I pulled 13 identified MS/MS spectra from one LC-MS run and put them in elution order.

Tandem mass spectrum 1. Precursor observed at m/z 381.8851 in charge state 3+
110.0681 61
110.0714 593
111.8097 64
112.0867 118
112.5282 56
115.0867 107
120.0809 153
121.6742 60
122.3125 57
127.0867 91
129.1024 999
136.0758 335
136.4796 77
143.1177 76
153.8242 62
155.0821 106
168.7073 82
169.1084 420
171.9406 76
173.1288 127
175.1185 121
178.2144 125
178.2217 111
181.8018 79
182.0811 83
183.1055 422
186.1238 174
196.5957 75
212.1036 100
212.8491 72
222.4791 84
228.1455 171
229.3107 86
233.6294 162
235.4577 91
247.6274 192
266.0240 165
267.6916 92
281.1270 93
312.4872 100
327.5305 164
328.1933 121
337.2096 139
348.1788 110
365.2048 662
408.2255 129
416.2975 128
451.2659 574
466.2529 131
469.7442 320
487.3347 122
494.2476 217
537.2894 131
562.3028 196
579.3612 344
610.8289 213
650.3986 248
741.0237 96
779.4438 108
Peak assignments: 182.0811: y1 +Y; 451.2659: y3 +IR; 579.3612: y4 +K; 650.3986: y5 +A; 779.4438: y6 +E; 228.1455: b2 +RA; 365.2048: b3 +H; 183.1055: b3^2; 494.2476: b4 +E; 247.6274: b4^2; 348.1788: b3-NH3; 337.2096: a3; 466.2529: a4; 110.0714: imm H; 112.0867: imm R-NH3; 136.0758: imm Y
Interpretation: RAHEAKIRY, confident
Error: +2.3 ppm

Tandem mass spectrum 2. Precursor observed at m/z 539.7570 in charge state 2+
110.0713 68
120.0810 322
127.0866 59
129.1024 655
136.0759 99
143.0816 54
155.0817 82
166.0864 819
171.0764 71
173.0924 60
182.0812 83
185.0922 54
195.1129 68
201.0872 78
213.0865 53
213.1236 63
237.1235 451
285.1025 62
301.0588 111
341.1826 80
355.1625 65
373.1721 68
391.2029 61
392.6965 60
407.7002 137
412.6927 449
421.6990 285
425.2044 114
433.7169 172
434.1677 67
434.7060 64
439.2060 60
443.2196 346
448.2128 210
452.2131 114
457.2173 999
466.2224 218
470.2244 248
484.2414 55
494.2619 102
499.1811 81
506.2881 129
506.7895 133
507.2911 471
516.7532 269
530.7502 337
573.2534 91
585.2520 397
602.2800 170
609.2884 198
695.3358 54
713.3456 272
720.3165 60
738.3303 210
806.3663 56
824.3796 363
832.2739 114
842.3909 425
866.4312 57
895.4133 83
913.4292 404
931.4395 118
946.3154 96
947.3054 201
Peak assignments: 166.0864: y1 +F; 237.1235: y2 +A; 494.2619: y4 +KE; 609.2884: y5 +D; 738.3303: y6 +E; 866.4312: y7 +K; 433.7169: y7^2; 484.2414: y8^2 +T; 213.0865: b2 +[Gln->pyro-Glu]-QT; 341.1826: b3 +K; 470.2244: b4 +E; 585.2520: b5 +D; 713.3456: b6 +K; 842.3909: b7 +E; 421.6990: b7^2; 913.4292: b8 +A; 457.2173: b8^2; 720.3165: y6-H2O; 425.2044: y7-NH3^2; 452.2131: b4-H2O; 695.3358: b6-H2O; 824.3796: b7-H2O; 412.6927: b7-H2O^2; 895.4133: b8-H2O; 448.2128: b8-H2O^2; 185.0922: a2; 530.7502: precursor-H2O^2; 173.0924: int(EA-CO); 201.0872: int(EA); 355.1625: int(KED-H2O); 373.1721: int(KED); 120.0810: imm F
Interpretation: [Gln->pyro-Glu]-QTKEDKEAF, confident
Error: +1.5 ppm

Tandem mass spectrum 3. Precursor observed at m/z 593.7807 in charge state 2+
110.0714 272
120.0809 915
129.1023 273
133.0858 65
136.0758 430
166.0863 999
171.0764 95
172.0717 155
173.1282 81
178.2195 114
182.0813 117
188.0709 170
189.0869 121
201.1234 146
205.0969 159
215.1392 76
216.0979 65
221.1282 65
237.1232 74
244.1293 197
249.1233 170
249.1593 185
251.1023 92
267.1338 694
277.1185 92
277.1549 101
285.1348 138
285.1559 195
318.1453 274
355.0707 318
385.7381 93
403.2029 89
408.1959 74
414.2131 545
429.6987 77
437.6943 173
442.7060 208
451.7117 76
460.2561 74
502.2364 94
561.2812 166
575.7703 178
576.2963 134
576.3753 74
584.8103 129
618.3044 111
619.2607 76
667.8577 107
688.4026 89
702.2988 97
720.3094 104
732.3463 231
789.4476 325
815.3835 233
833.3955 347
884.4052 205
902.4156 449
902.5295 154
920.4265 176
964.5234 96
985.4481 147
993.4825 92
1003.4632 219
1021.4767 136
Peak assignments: 166.0863: y1 +F; 267.1338: y2 +T; 277.1549: b2 +IY; 414.2131: b3 +H; 561.2812: b4 +F; 618.3044: b5 +G; 732.3463: b6 +N; 833.3955: b7 +T; 920.4265: b8 +S; 1021.4767: b9 +T; 249.1233: y2-H2O; 815.3835: b7-H2O; 408.1959: b7-H2O^2; 902.4156: b8-H2O; 451.7117: b8-H2O^2; 1003.4632: b9-H2O; 502.2364: b9-H2O^2; 249.1593: a2; 993.4825: a9; 171.0764: int(TS-H2O); 172.0717: int(GN); 189.0869: int(TS); 205.0969: int(FG); 216.0979: int(NT); 285.1348: int(HF); 110.0714: imm H; 120.0809: imm F; 136.0758: imm Y
Interpretation: IYHFGNTSTF, confident
Error: +1.2 ppm

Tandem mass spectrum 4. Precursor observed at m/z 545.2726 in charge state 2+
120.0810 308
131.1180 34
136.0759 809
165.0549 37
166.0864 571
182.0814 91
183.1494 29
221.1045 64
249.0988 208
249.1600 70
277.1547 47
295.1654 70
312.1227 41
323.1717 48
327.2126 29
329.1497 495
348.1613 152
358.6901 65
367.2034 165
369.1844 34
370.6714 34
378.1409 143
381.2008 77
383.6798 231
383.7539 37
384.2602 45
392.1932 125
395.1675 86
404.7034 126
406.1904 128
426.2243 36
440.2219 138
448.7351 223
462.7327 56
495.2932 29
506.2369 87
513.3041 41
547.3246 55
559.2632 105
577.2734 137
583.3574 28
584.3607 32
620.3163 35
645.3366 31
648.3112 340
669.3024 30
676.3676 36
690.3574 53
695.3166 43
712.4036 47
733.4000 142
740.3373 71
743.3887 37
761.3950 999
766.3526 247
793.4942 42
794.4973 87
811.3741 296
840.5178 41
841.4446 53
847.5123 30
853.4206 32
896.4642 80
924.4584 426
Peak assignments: 166.0864: y1 +F; 329.1497: y2 +Y; 712.4036: y6; 841.4446: y7 +E; 249.0988: b2 +[Gln->pyro-Glu]-QH; 378.1409: b3 +E; 506.2369: b4 +K; 577.2734: b5 +A; 648.3112: b6 +A; 761.3950: b7 +L; 381.2008: b7^2; 924.4584: b8 +Y; 462.7327: b8^2; 559.2632: b5-H2O; 743.3887: b7-H2O; 221.1045: a2; 620.3163: a6; 733.4000: a7; 896.4642: a8; 249.1600: int(LY-CO); 277.1547: int(LY); 384.2602: int(KAAL); 120.0810: imm F; 136.0759: imm Y
Interpretation: [Gln->pyro-Glu]-QHEKAALYF, confident
Error: +1.4 ppm

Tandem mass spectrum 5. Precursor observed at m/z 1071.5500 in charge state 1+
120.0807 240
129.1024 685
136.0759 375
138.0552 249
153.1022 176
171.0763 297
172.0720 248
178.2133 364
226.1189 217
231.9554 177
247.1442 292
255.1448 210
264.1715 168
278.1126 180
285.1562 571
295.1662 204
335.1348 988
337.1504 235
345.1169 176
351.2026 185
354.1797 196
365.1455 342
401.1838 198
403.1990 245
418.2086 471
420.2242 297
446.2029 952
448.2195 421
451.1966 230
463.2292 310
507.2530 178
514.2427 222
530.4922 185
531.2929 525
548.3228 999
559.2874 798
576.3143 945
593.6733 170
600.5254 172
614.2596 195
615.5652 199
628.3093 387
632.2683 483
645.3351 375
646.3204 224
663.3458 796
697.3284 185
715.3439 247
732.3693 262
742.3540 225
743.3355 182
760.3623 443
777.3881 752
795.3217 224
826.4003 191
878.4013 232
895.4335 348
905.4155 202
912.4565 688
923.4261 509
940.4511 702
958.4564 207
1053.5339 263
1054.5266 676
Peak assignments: 295.1662: y2 +YL; 463.2292: b4; 576.3143: b5 +L; 663.3458: b6 +S; 777.3881: b7 +N; 940.4511: b8 +Y; 446.2029: b4-NH3; 559.2874: b5-NH3; 645.3351: b6-H2O; 646.3204: b6-NH3; 760.3623: b7-NH3; 923.4261: b8-NH3; 264.1715: a2; 548.3228: a5; 912.4565: a8; 1053.5339: precursor-H2O; 1054.5266: precursor-NH3; 285.1562: int(GNL); 335.1348: int(YGN); 365.1455: int(SNY); 448.2195: int(YGNL); 136.0759: imm Y
Interpretation: KYGNLSNYL, confident
Error: +2.9 ppm

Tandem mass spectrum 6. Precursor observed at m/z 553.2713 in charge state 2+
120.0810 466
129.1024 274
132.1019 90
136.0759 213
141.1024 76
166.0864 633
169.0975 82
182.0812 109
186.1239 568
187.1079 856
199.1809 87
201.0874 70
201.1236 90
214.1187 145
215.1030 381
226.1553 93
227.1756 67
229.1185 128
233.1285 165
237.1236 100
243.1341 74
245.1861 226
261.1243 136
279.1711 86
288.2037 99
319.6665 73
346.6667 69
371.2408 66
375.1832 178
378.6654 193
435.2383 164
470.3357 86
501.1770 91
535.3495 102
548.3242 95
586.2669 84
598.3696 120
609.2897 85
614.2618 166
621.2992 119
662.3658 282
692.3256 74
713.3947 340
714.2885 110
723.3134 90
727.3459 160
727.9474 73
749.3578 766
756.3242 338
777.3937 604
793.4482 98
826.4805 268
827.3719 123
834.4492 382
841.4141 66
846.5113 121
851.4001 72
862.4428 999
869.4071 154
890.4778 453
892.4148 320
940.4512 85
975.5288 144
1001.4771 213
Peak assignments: 166.0864: y1 +F; 279.1711: y2 +L; 214.1187: b2 +NV; 714.2885: b6; 827.3719: b7 +L; 940.4512: b8 +L; 186.1239: a2; 120.0810: imm F
Interpretation: NVM[Oxidation]DTHLLF, confident
Error: +0.6 ppm
Likely interfering peptide: DVIDNIM[Oxidation]RL (2+), giving 132.1019: y1; 215.1030: b2; 288.2037: y2; 435.2383: y3; 548.3242: y4; 662.3658: y5; 777.3937: y6; 890.4778: y7

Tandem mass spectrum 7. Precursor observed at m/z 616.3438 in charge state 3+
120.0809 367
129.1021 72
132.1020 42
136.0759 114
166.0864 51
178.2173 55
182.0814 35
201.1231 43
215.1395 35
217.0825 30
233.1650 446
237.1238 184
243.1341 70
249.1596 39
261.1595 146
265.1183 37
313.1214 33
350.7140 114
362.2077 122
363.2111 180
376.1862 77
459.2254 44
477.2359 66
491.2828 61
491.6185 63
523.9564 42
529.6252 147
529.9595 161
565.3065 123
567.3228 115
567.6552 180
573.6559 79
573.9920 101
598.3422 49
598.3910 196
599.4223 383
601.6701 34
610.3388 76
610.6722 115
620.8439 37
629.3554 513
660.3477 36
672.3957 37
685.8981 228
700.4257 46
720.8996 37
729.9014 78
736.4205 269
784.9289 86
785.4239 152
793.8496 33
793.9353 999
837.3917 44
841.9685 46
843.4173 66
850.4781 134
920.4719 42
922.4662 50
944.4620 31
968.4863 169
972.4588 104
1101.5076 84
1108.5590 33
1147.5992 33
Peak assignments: 700.4257: y6; 350.7140: y6^2; 565.3065: y10^2; 629.3554: y11^2 +K; 685.8981: y12^2 +I; 736.4205: y13^2 +T; 491.2828: y13^3; 793.9353: y14^2 +D; 529.6252: y14^3; 850.4781: y15^2 +L; 567.3228: y15^3; 261.1595: b2 +FL; 376.1862: b3 +D; 477.2359: b4 +T; 1147.5992: b10; 620.8439: y11-NH3^2; 784.9289: y14-H2O^2; 785.4239: y14-NH3^2; 459.2254: b4-H2O; 841.9685: b15-H2O^2; 233.1650: a2; 610.3388: precursor-H2O^3; 610.6722: precursor-NH3^3; 215.1395: int(TI); 217.0825: int(DT); 120.0809: imm F; 491.6185: y13^3+i; 529.9595: y14^3+i; 567.6552: y15^3+i
Interpretation: FLDTIKSNLDRALGRQ, fairly confident
Error: +1.9 ppm

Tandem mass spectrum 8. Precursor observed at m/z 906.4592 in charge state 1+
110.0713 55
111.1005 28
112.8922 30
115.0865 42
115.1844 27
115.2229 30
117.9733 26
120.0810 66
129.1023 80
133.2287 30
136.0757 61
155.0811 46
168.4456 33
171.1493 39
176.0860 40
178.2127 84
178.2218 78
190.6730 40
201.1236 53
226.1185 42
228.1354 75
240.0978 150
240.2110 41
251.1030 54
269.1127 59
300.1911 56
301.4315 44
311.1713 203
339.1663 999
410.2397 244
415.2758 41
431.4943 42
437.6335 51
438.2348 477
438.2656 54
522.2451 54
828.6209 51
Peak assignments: 269.1127: y2 +SY; 240.0978: b2 +[Gln->pyro-Glu]-QQ; 339.1663: b3 +V; 438.2348: b4 +V; 251.1030: y2-H2O; 311.1713: a3; 410.2397: a4; 201.1236: int(LS); 228.1354: int(QV); 300.1911: int(VLS); 136.0757: imm Y
Interpretation: [Gln->pyro-Glu]-QQVVLSSY, confident
Error: +2.7 ppm

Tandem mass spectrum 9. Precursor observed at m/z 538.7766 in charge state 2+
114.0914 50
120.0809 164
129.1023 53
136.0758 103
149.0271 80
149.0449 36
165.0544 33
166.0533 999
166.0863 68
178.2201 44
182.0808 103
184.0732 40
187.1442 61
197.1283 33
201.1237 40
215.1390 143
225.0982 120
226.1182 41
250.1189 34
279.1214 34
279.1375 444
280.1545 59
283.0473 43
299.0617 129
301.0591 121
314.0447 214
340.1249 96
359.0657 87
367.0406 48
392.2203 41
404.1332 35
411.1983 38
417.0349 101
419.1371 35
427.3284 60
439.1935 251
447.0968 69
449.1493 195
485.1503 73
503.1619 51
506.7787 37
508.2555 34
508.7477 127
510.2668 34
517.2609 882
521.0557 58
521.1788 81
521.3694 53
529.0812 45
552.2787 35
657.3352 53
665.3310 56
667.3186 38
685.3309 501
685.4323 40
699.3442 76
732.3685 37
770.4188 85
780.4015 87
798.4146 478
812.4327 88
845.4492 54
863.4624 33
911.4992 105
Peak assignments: 166.0533: y1 +M[Oxidation]; 279.1375: y2 +L; 392.2203: y3 +L; 225.0982: b2 +SH; 340.1249: b3 +D; 439.1935: b4 +V; 685.3309: b6 +VF; 798.4146: b7 +L; 911.4992: b8 +L; 215.1390: y2-CH4SO; 667.3186: b6-H2O; 780.4015: b7-H2O; 411.1983: a4; 657.3352: a6; 770.4188: a7; 506.7787: precursor-CH4SO^2; 120.0809: imm F
Interpretation: SHDVVFLLM[Oxidation], confident
Error: +1.3 ppm

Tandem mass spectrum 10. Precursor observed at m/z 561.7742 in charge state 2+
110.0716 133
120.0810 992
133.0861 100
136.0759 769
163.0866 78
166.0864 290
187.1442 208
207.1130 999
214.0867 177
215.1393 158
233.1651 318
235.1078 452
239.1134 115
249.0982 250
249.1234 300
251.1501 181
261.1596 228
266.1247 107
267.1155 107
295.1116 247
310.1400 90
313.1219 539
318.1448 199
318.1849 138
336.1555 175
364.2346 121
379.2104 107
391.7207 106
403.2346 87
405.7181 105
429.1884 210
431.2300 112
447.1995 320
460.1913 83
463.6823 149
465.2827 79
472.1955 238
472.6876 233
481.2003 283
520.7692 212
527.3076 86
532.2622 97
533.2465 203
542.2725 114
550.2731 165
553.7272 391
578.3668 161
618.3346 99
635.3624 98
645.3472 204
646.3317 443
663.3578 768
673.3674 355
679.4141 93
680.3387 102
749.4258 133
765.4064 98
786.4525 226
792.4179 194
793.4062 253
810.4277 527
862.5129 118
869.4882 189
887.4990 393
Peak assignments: 166.0864: y1 +F; 313.1219: y2 +M[Oxidation]; 460.1913: y3 +F; 266.1247: b2 +QH; 379.2104: b3 +I; 550.2731: b5 +GN; 663.3578: b6 +I; 810.4277: b7 +F; 405.7181: b7^2; 249.1234: y2-CH4SO; 295.1116: y2-H2O; 680.3387: y6-CH4SO; 249.0982: b2-NH3; 532.2622: b5-H2O; 533.2465: b5-NH3; 645.3472: b6-H2O; 646.3317: b6-NH3; 792.4179: b7-H2O; 793.4062: b7-NH3; 635.3624: a6; 110.0716: imm H; 120.0810: imm F
Interpretation: QHIGNIFM[Oxidation]F, confident
Error: +0.9 ppm

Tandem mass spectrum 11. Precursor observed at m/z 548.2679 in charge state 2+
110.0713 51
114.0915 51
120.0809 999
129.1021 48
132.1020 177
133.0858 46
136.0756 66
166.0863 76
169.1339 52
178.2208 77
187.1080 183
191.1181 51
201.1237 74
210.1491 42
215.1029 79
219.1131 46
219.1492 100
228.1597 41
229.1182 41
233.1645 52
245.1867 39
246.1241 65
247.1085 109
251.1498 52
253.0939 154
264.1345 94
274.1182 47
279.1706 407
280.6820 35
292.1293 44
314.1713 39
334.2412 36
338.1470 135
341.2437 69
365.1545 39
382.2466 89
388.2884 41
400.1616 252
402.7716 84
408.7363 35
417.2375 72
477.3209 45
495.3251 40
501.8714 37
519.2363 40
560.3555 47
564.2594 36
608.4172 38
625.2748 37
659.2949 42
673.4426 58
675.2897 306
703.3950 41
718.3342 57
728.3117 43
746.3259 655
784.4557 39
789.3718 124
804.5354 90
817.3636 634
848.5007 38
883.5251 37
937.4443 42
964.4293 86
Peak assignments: 132.1020: y1 +L; 279.1706: y2 +F; 253.0939: b2 +DH; 400.1616: b3 +F; 274.1182: b4^2 +F; 675.2897: b5 +Q; 338.1470: b5^2; 746.3259: b6 +A; 817.3636: b7 +A; 964.4293: b8 +F; 114.0915: y1-H2O; 728.3117: b6-H2O; 365.1545: b6-NH3^2; 718.3342: a6; 789.3718: a7; 191.1181: int(AF-CO); 219.1131: int(AF); 110.0713: imm H; 120.0809: imm F
Interpretation: DHFFQAAFL, confident
Error: +2.5 ppm

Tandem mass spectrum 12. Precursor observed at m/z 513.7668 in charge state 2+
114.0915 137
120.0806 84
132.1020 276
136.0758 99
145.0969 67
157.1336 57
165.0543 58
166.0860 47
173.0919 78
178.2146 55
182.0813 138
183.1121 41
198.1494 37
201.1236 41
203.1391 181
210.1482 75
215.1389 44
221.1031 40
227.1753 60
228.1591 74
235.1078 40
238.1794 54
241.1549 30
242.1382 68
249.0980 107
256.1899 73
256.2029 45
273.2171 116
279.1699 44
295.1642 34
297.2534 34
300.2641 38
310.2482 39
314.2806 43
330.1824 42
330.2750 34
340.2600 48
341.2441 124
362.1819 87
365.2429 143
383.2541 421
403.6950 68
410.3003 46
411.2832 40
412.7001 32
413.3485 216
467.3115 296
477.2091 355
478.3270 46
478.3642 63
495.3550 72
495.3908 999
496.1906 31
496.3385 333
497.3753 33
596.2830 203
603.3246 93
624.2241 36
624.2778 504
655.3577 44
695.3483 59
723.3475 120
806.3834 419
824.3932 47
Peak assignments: 132.1020: y1 +I; 203.1391: y2 +A; 249.0980: b2 +[Gln->pyro-Glu]-QH; 362.1819: b3 +I; 477.2091: b4 +D; 624.2778: b5 +F; 723.3475: b6 +V; 824.3932: b7 +T; 412.7001: b7^2; 114.0915: y1-H2O; 806.3834: b7-H2O; 403.6950: b7-H2O^2; 221.1031: a2; 596.2830: a5; 695.3483: a6; 120.0806: imm F
Interpretation: [Gln->pyro-Glu]-QHIDFVTAI, confident
Error: +0.8 ppm

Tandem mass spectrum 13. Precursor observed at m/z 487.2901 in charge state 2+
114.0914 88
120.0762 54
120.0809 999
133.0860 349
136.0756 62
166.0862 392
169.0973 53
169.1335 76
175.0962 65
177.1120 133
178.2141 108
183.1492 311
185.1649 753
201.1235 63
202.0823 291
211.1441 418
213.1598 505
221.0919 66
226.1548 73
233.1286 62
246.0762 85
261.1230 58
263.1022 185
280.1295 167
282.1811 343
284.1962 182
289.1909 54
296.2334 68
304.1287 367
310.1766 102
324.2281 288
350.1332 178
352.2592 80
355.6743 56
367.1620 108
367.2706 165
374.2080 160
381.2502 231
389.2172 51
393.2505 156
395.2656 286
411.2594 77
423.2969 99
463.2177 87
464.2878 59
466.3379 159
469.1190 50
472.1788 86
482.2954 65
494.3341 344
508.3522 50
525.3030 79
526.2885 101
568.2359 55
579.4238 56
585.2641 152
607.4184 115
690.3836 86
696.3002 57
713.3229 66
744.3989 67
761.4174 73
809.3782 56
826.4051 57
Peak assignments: 166.0862: y1 +F; 280.1295: y2 +N; 367.1620: y3 +S; 690.3836: y6 +PII; 761.4174: y7 +A; 213.1598: b2 +VI; 284.1962: b3 +A; 381.2502: b4 +P; 494.3341: b5 +I; 607.4184: b6 +I; 263.1022: y2-NH3; 350.1332: y3-NH3; 463.2177: y4-NH3; 744.3989: y7-NH3; 185.1649: a2; 466.3379: a5; 579.4238: a6; 169.0973: int(AP); 183.1492: int(PI-CO); 201.1235: int(IS); 202.0823: int(SN); 211.1441: int(PI); 282.1811: int(IAP); 324.2281: int(PII); 395.2656: int(IAPI); 411.2594: int(PIIS); 525.3030: int(PIISN); 120.0809: imm F
Interpretation: VIAPIISNF, confident
Error: +1.3 ppm

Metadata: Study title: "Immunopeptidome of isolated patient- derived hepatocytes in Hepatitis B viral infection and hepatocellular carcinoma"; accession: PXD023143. The specimen is from Homo sapiens. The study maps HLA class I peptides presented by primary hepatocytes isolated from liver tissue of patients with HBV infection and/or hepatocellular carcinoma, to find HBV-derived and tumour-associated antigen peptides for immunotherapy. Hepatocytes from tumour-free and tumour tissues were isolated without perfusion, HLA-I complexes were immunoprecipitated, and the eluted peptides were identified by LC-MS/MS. Conditions of this sample: extract: HLA-I bound peptides (immunoprecipitation). No protease was used to prepare these peptides. Mass spectrometer: Orbitrap Fusion Lumos. Fragmentation method: HCD.